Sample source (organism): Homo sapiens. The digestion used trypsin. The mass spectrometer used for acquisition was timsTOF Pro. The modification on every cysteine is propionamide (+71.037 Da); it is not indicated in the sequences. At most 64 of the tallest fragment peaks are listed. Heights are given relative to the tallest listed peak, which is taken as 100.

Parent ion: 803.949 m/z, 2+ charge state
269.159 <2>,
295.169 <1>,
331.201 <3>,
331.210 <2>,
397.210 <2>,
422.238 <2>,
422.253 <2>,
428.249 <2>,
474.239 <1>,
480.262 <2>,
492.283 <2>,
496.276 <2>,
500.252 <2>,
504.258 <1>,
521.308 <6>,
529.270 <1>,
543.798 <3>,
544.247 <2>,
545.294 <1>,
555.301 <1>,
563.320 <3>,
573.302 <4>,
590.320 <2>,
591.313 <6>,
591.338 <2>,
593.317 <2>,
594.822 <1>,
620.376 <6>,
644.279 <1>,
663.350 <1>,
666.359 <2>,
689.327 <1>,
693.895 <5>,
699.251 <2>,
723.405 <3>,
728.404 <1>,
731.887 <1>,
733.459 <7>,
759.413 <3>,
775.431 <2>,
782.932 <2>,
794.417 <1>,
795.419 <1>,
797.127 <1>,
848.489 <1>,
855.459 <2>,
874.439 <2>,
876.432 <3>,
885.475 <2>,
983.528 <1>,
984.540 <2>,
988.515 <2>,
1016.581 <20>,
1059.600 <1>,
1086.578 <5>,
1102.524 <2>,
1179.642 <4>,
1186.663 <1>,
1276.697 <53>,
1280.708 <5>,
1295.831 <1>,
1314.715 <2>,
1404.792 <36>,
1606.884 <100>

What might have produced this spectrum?
TTKPYPADIVVQFK
Posterior probability: 99%
Also possible: -

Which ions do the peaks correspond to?
331.201  b3
397.210  PADI internal
422.238  y3
428.249  b4
496.276  PADIV internal
521.308  y4
543.798  b10^2+
563.320  a5
573.302  b5-H2O
590.320  y10^2+
591.313  b5
620.376  y5
693.895  y12-H2O^2+
733.459  y6
759.413  b7
795.419  precursor-NH3^2+
848.489  y7
874.439  b8
1016.581  y9
1086.578  b10
1179.642  y10
1276.697  y11
1404.792  y12
1606.884  precursor